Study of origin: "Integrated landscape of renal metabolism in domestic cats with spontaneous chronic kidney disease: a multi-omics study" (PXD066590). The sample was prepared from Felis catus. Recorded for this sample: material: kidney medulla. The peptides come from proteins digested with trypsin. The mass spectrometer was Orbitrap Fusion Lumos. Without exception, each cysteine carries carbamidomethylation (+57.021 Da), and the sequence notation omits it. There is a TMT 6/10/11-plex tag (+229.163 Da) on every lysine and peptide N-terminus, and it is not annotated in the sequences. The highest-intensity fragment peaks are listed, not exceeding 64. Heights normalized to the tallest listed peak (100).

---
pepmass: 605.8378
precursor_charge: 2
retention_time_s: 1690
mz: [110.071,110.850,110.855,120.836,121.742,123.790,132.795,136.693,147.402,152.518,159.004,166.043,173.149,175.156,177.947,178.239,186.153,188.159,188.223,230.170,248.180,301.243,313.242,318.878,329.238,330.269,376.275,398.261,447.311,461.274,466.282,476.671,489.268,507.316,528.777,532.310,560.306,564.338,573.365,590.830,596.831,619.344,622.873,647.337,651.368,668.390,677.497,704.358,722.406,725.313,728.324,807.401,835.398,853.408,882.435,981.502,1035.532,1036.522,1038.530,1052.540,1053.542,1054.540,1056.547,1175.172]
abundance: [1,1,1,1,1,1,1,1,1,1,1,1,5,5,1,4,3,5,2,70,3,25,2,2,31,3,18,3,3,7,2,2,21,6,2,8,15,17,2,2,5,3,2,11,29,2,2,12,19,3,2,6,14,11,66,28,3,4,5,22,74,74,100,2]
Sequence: VCASGMK
Confidence: 99%
PTMs: only the fixed ones; Formula: C45[13C]8H93N11[15N]2O14S2; Error: -0.4 ppm; Intensity explained: 49%; Bonds covered: 6 of 6; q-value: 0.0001; Protein match: Acetyl-CoA acetyltransferase, mitochondrial (ACAT1, A0ABI7XE45); Location: 125-131; Protein's organism: Felis catus; Stretches of unproven order: none
Peak labels:
  230.170 intact tag
  301.243 a1
  329.238 b1
  376.275 y1
  461.274 a2
  489.268 b2
  507.316 y2
  532.310 a3
  560.306 b3
  564.338 y3
  596.831 precursor-H2O++
  619.344 a4
  647.337 b4
  651.368 y4
  704.358 b5
  722.406 y5
  807.401 a6
  835.398 b6
  882.435 y6